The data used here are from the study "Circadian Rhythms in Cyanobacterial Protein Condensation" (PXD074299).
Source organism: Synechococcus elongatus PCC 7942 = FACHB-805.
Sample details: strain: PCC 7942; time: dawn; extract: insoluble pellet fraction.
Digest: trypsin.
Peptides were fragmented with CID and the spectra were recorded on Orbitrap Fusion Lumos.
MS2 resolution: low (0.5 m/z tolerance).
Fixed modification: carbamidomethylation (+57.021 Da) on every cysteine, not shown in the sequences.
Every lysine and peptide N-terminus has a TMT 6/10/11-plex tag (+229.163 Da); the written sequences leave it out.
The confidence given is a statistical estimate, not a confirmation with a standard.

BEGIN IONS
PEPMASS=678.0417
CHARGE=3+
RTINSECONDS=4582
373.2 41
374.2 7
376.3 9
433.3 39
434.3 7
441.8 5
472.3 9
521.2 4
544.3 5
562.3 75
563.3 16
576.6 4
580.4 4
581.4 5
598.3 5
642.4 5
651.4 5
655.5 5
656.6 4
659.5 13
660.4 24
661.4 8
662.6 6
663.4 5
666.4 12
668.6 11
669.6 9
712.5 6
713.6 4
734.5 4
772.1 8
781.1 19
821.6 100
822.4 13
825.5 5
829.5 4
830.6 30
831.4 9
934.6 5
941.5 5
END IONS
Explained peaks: 373.2 [y3 +PTR] | 472.3 [y4 +V] | 598.3 [b4] | 941.5 [b7 +TEI] | 666.4 [b11++] | 781.1 [b13++ +QT] | 580.4 [b4-H2O] | 772.1 [b13-H2O++] | 821.6 [b14-H2O++] | 830.6 [b14++ or y7] | 374.2 [y3 iso1]
ID: LAALTEISSSEQTVPTR (probable, 90%)
Modifications: only the fixed ones
Formula: C84[13C]4H151N22[15N]O31
Residues whose order the peaks leave open: L1-L4, T5-I7, S8-E11, Q12-T13, P15-R17